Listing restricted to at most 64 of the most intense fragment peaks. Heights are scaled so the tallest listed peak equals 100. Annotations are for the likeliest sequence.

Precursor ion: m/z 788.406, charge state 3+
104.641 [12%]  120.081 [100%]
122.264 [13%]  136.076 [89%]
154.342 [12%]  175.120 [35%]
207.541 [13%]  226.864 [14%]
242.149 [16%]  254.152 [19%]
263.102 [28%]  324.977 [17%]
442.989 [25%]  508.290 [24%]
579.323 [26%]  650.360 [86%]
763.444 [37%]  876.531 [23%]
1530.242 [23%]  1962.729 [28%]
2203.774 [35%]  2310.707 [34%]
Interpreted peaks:
y1	175.12
y4	508.29
y5	579.32
y6	650.36
y7	763.44
y8	876.53
b2	263.10
int(AAV)	242.15
imm F	120.08
imm Y	136.08
Possible identities:
* FDVEENTFYLGTALLAAVAYR, 0.90
Modifications: none
Calculated mass: 2362.1845 Da
Matched intensity: 65%
Bonds covered: 7 of 20
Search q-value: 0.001
Source protein: Amidohydrolase (cpsA, A0A0B7GQX8)
Precursor neutral mass: 2362.196 Da

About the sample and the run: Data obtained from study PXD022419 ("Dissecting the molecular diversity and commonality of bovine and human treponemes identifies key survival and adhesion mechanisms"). Experimental condition: material: cell pellet. The proteins had been digested by trypsin. Instrument for these spectra: Q Exactive.